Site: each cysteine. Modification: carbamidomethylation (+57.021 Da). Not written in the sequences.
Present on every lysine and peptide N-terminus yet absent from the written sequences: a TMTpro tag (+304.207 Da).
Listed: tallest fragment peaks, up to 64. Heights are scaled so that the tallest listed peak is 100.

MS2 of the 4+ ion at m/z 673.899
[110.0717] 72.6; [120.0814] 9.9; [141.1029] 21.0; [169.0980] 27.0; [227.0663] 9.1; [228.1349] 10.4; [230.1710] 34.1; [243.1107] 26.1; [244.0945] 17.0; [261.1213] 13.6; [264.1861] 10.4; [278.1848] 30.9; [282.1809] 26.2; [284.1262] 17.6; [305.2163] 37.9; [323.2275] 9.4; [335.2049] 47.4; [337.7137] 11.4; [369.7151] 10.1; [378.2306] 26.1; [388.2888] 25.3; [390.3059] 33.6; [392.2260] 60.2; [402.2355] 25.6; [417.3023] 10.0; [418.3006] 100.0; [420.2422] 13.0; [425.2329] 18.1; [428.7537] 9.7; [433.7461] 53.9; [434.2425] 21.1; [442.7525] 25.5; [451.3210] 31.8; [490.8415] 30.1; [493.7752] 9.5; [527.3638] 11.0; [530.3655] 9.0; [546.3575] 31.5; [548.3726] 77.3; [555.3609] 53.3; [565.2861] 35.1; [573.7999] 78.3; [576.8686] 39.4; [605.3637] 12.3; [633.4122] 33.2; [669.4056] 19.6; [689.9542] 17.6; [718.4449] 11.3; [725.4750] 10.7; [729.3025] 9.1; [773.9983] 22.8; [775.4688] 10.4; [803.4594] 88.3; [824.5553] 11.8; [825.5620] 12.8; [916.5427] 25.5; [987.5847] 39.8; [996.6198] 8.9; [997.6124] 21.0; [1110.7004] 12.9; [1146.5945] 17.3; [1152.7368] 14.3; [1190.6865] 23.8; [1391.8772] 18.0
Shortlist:
* IHNNTFDPALIGDKPK [very strong]
Modified residues: only the fixed ones | Monoisotopic mass: 2691.5530 Da | Intensity explained: 65% | Species: Mus musculus | Order not shown by the fragments: F6-D7, G12-D13
Peak assignments:
451.3210: y1
548.3726: y2
490.8415: y3 2+
1152.7368: y5
576.8686: y5 2+
633.4122: y6 2+
689.9542: y7 2+
725.4750: y8 2+
773.9983: y9 2+
418.3006: b1
555.3609: b2
278.1848: b2 2+
669.4056: b3
335.2049: b3 2+
392.2260: b4 2+
442.7525: b5 2+
1146.5945: b7
573.7999: b7 2+
530.3655: y2-H2O
433.7461: b5-H2O 2+
434.2425: b5-NH3 2+
565.2861: b7-NH3 2+
390.3059: a1
527.3638: a2
141.1029: PA-CO internal
169.0980: PA internal
282.1809: PAL internal
284.1262: DPA internal
605.3637: GDK internal
718.4449: IGDK internal
110.0717: imm(H)
120.0814: imm(F)
305.2163: whole tag

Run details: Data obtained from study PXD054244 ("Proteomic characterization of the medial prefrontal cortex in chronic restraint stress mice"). Organism: Mus musculus. The sample: material: medial prefrontal cortex. Digested with trypsin. The instrument was Orbitrap Fusion Lumos.